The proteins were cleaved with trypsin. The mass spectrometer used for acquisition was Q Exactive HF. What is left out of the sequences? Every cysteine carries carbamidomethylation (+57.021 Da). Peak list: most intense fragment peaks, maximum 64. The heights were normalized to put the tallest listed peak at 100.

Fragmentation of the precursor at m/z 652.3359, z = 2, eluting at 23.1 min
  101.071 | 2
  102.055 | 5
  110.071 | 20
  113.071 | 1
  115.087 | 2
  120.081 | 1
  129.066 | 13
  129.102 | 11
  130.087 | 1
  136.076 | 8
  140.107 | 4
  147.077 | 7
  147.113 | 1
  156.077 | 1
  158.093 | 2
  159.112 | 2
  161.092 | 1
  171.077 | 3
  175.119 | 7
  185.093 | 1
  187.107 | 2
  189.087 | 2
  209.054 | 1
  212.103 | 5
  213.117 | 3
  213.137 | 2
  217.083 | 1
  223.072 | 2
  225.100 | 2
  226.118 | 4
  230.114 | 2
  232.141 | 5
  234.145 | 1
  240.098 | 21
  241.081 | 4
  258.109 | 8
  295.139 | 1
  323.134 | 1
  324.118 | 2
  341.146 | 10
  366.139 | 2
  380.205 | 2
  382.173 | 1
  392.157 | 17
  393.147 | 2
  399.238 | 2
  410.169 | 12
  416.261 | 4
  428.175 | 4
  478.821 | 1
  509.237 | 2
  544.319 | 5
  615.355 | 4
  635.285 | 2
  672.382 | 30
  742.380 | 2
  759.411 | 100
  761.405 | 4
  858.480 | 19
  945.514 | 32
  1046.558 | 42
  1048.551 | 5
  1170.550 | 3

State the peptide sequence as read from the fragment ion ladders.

The precursor's neutral mass is 1302.657 Da, given m/z 652.3359 and charge 2+.

y ions read from the C-terminal end; the starting point is water plus a proton (19.018):
y1 175.119: +156.101 = R
y2 232.141: +57.022 = G
y? 416.261: +184.120 = maybe A + L/I; order not shown
y? 544.319: +128.058 = Q
y? 615.355: +71.036 = A
y? 672.382: +57.027 = G
y? 759.411: +87.029 = S
y? 858.480: +99.069 = V
y? 945.514: +87.034 = S
y? 1046.558: +101.044 = T
Beyond the last y ion, up to the whole peptide (MH+): 257.11 = maybe A + W, or E + Q; order not shown

Putting the steps together: {257.11}TSVSGAQ{184.120}GR. This is not a full sequence.

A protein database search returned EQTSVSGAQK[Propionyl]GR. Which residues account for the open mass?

257.11 Da is EQ, whose residues add up to 257.101.
184.120 Da is K[Propionyl], whose residues add up to 184.121.
Total: 1302.653 Da calculated, 1302.657 Da from the precursor.

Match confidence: 90%
Identified fragments: 175.119 (y1 +R); 232.141 (y2 +G); 416.261 (y3 +K[Propionyl]); 544.319 (y4 +Q); 615.355 (y5 +A); 672.382 (y6 +G); 759.411 (y7 +S); 380.205 (y7(2+)); 858.480 (y8 +V); 945.514 (y9 +S); 1046.558 (y10 +T); 258.109 (b2 +EQ); 158.093 (y1-17); 399.238 (y3-17); 742.380 (y7-17); 240.098 (b2-18); 241.081 (b2-17); 341.146 (b3-18); 428.175 (b4-18); 102.055 (a1); 230.114 (a2); 129.066 (GA internal); 159.112 (SV-28 internal); 161.092 (TS-28 internal); 171.077 (TS-18 internal); 187.107 (SV internal); 189.087 (TS internal); 101.071 (imm(Q))